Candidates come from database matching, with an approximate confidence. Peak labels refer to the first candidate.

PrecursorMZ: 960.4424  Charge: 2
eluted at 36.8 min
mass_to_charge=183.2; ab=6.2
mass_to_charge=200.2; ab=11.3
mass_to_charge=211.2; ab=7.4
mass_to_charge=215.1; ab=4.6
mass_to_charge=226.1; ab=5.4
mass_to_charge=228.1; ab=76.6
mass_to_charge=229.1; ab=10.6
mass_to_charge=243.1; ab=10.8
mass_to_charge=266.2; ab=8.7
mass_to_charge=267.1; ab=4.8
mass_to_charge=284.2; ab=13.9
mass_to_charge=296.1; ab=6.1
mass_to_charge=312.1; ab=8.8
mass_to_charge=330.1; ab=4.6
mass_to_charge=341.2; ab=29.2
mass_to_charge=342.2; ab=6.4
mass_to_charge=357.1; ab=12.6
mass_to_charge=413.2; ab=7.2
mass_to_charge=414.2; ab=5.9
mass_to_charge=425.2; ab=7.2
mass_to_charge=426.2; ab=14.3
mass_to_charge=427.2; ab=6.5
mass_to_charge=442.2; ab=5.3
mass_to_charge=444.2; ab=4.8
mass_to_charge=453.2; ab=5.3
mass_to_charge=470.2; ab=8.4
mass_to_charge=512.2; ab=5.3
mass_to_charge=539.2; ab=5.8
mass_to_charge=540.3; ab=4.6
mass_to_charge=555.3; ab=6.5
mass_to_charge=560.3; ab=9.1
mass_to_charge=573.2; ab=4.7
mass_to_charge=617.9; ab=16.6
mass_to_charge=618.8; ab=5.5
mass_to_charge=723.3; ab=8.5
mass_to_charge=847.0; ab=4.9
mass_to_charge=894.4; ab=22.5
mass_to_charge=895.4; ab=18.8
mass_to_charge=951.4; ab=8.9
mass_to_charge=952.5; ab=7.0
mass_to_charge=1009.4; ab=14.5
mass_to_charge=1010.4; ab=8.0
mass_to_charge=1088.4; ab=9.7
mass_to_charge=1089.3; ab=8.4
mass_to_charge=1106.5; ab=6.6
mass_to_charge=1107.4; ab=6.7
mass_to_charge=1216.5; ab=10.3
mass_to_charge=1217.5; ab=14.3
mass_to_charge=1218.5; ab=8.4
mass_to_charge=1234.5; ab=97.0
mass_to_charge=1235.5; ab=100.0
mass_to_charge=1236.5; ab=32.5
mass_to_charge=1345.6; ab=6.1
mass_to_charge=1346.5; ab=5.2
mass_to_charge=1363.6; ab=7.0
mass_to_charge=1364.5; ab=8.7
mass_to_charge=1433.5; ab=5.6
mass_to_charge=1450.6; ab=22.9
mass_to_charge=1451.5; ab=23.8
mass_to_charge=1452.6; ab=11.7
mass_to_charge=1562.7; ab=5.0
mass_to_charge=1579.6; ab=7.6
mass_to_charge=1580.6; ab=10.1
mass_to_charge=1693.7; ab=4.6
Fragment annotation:
- 200.2: a2
- 211.2: b2-NH3
- 228.1: b2
- 266.2: y2-H2O
- 284.2: y2
- 341.2: b3
- 413.2: y3
- 442.2: a4
- 453.2: b4-NH3
- 470.2: b4
- 539.2: b5-H2O
- 560.3: y4
- 617.9: y10^2
- 723.3: y5
- 847.0: y14^2
- 894.4: y7
- 951.4: precursor-H2O^2
- 1009.4: y8
- 1010.4: y8 iso1
- 1216.5: y10-H2O
- 1217.5: y10-NH3
- 1218.5: y10-NH3 iso1
- 1234.5: y10
- 1345.6: y11-H2O
- 1363.6: y11
- 1433.5: y12-NH3
- 1450.6: y12
- 1451.5: y12 iso1
- 1562.7: y13-NH3
- 1579.6: y13
Peptide call: INLESEPQDGNYFEHK (confidence 99%)
Mods: none
Molecular formula: C84H122N22O30
Precursor mass error: +0.3 ppm
Share of listed intensity explained: 56%
Backbone bonds with an ion: 11 of 15
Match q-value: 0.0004
Order not fixed by the main ion series: I1-N2, P7-Q8, G10-N11, H15-K16

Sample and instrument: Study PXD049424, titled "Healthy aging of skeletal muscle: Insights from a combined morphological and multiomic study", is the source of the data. Source species: Homo sapiens. Protease used: trypsin. Data were collected with HCD fragmentation on Orbitrap Fusion Lumos. Fragments were measured at unit resolution, so match them within 0.5 m/z.